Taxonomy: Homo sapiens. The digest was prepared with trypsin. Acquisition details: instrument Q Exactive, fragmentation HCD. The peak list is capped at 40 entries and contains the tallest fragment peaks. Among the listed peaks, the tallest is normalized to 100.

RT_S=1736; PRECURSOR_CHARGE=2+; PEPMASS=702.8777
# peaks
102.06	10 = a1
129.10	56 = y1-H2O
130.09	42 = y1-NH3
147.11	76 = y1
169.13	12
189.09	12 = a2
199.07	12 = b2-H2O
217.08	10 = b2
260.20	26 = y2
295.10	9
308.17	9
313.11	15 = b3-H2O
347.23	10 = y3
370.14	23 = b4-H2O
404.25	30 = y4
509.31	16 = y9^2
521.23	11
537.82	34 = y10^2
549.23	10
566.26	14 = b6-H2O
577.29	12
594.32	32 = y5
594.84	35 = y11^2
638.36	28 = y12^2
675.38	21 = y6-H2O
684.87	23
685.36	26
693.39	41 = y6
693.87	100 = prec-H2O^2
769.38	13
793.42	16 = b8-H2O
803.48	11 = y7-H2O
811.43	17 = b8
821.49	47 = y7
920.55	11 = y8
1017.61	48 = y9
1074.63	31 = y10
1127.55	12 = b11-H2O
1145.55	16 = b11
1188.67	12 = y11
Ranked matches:
- ESNGPVKVW[Trp->Kynurenin]GSIK: 90%
Calculated mass: 1403.7409 Da
Error: -0.0 ppm
From protein: Superoxide dismutase [Cu-Zn] (SOD1, P00441)
Species: Homo sapiens